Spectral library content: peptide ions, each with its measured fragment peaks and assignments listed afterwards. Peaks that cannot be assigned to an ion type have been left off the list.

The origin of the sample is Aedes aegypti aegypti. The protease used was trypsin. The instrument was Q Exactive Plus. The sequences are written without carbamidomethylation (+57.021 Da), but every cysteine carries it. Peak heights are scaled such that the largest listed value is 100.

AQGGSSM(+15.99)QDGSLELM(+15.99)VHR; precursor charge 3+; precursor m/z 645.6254
101.071	22	immonium Q
102.055	18	immonium E
110.071	80	immonium H
172.108	16	a2
175.119	66	y1
183.076	100	b2-17
200.103	99	b2
201.123	21	internal-SL
257.124	16	b3
312.178	42	y2
411.245	26	y3
494.280	24	y4-64
529.278	14	y9(2+)
558.282	28	y4
586.787	8	y10(2+)
607.364	22	y5-64
642.306	18	y11-17(2+)
671.366	36	y5
724.338	8	y12(2+)
736.409	25	y6-64
767.852	7	y13(2+)
800.405	43	y6
836.388	45	y16-64(2+)
859.381	12	y16-18(2+)
868.394	35	y16(2+)
913.490	25	y7
936.520	7	y8-64
1000.516	14	y8
1057.548	34	y9
1108.570	22	y10-64
1172.572	33	y10
1300.629	7	y11
Conf.: 0.99

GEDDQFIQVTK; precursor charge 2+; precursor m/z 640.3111
101.071	15	immonium Q
102.055	17	immonium E
120.081	7	immonium F
129.102	21	y1-18
130.086	16	y1-17
147.113	41	y1
159.076	100	a2
187.071	93	b2
201.123	4	internal-VT
203.067	11	internal-DD-28
227.066	9	internal-ED-18
228.134	7	internal-QV
230.150	10	y2-18
231.061	18	internal-DD
242.150	17	internal-IQ
244.092	12	internal-DQ
245.077	6	internal-ED
248.139	3	internal-QF-28
248.160	75	y2
261.160	6	internal-FI
276.135	3	internal-QF
284.087	6	b3-18
302.098	28	b3
329.183	5	internal-QVT
341.218	6	internal-IQV
347.228	46	y3
359.120	28	internal-DDQ
389.218	24	internal-QFI
391.160	12	internal-DQF
399.115	8	b4-18
417.125	12	b4
423.246	8	y7-18(2+)
457.275	24	y4-18
458.260	36	y4-17
475.287	70	y4
506.190	20	internal-DDQF
527.173	10	b5-18
528.161	9	b5-17
545.183	3	b5
588.370	62	y5
674.238	3	b6-18
692.252	6	b6
735.439	73	y6
846.476	27	y7-17
863.497	21	y7
978.524	20	y8
1093.550	42	y9
Conf.: 0.99

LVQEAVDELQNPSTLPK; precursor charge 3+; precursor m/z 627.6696
101.071	37	immonium Q
102.055	16	immonium E
129.102	12	y1-18
147.113	12	y1
185.165	60	a2
213.160	22	b2
226.154	15	y2-18
228.134	8	internal-VQ
242.149	10	internal-LQ
243.109	17	internal-QN
244.165	95	y2
245.076	27	internal-DE
258.108	23	internal-QE
286.140	15	internal-AVD
321.694	25	y6(2+)
329.145	26	internal-QEA
341.218	16	b3
344.144	6	internal-VDE
357.177	5	internal-VQE
357.249	16	y3
358.161	10	internal-DEL
399.224	12	internal-PSTL
428.212	16	internal-VQEA
433.740	10	y8-18(2+)
458.295	11	y4
470.261	14	b4
541.298	31	b5
545.330	13	y5
640.368	19	b6
642.381	100	y6
755.392	18	b7
756.423	63	y7
867.453	23	y8-17
884.460	40	y16(2+)
Conf.: 0.99

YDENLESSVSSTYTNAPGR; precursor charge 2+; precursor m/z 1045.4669
136.076	23	immonium Y
175.119	8	y1
200.139	7	internal-NL-28
226.081	3	internal-EN-18
228.134	12	internal-NL
232.140	3	y2
243.134	6	internal-LE
244.093	15	internal-EN
245.077	8	internal-DE
251.102	7	a2
279.098	26	b2
312.164	7	y3-17
329.193	72	y3
339.166	8	internal-ENL-18
357.176	14	internal-ENL
359.118	17	internal-DEN
390.129	3	b3-18
400.230	25	y4
408.141	13	b3
444.208	7	internal-NLES
472.204	16	internal-DENL
505.154	5	b4-17
514.274	16	y5
522.182	22	b4
607.273	14	a5
615.320	22	y6
618.240	9	b5-17
635.268	21	b5
747.279	9	b6-17
764.306	7	b6
778.387	16	y7
879.431	18	y8
966.463	33	y9
1037.449	3	b9
1053.494	100	y10
1152.565	30	y11
1239.595	38	y12
1308.621	4	y13-18
1309.603	7	y13-17
1326.629	85	y13
1437.646	7	y14-18
1438.648	7	y14-17
1455.669	59	y14
1568.749	15	y15
Conf.: 0.99

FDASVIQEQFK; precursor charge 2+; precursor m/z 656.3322
101.071	9	immonium Q
102.055	12	immonium E
120.081	100	immonium F
129.102	22	y1-18
130.086	20	y1-17
147.113	14	y1
159.076	7	internal-AS
235.106	24	a2
242.150	15	internal-IQ
263.102	65	b2
294.182	10	y2
334.140	16	b3
371.191	6	internal-IQE
386.166	6	internal-QEQ
403.161	16	b4-18
404.228	5	y3-18
422.244	9	y3
661.329	6	y5-18
662.315	13	y5-17
679.339	26	y5
792.424	51	y6
891.492	17	y7
978.524	22	y8
1049.560	18	y9
1164.595	10	y10
Conf.: 0.99